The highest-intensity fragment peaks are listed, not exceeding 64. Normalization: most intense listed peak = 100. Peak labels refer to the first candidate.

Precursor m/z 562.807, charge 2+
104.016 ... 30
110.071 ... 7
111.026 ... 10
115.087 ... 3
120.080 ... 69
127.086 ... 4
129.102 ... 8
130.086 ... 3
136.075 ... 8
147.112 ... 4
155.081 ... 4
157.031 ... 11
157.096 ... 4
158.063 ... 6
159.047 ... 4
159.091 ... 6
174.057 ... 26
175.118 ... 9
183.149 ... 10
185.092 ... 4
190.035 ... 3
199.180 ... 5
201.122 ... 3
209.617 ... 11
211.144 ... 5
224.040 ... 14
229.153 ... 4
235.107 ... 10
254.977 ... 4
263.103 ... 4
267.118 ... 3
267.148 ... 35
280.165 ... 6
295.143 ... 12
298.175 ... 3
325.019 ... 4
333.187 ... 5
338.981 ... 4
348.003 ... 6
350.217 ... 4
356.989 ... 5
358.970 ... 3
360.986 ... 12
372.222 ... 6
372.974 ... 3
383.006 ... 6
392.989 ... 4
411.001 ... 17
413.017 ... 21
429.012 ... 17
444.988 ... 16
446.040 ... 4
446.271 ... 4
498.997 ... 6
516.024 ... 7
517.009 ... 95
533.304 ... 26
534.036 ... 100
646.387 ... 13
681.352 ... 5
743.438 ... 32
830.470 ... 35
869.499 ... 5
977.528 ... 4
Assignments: {"175.118": "y1+", "333.187": "y3+", "446.271": "y4+", "533.304": "y5+", "646.387": "y6+", "743.438": "y7+", "372.222": "y7++", "830.470": "y8+", "295.143": "b2+", "267.148": "a2+", "280.165": "internal SPL-H2O", "298.175": "internal SPL", "120.080": "imm F"}
Possible identities:
- FFSPLSITGR (secure, 99%)
Modifications: none
Elemental formula: C53H81N13O14
Monoisotopic mass: 1123.6026 Da
Intensity explained: 31%
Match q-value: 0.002
Precursor neutral mass: 1123.599 Da
Termini: one end was not made by the enzyme
Order not shown by the fragments: T8-G9

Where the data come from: Digestion protease: trypsin. The peptides were measured on Q Exactive HF.